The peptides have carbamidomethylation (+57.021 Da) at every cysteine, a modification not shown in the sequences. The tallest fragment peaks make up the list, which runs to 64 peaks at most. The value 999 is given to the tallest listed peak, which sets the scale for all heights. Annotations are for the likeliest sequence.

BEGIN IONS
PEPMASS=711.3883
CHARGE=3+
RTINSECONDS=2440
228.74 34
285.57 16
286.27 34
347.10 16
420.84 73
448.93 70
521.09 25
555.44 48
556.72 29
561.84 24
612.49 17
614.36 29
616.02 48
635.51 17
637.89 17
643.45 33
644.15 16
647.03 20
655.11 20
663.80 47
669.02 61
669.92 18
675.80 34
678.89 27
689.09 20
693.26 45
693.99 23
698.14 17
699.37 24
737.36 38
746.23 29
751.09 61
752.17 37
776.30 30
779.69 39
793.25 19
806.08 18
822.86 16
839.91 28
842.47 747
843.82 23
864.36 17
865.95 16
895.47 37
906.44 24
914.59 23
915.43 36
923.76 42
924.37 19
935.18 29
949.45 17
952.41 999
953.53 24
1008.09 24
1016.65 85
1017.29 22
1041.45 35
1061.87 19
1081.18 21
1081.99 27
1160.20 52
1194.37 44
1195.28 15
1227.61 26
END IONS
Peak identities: 448.93: b4, 521.09: y10(2+), 614.36: y12(2+), 663.80: y13(2+), 737.36: y14(2+), 842.47: y16(2+), 923.76: y17(2+), 952.41: y18(2+), 1016.65: y19(2+), 1041.45: y10, 1227.61: y12
Candidate sequences:
1. VEGYPLFVADGLPGERATIK	high, 90%
Elemental formula: C98H154N24O29
Calculated mass: 2131.1314 Da
Error: +5.5 ppm
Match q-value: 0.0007
Source protein: 23S rRNA m(5)U-1939 methyltransferase (C8U37_10689, A0A2T5IMB5)
Protein positions: 33-52
Species: Trichococcus patagoniensis
Measured neutral mass: 2131.143 Da
Order not shown by the fragments: P5-L6, A9-D10, G11-K20

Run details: Derived from Trichococcus patagoniensis. Protein cleavage by trypsin. Peptides were fragmented with CID and the spectra were recorded on LTQ Orbitrap. Fragment m/z values are accurate only to about 0.5.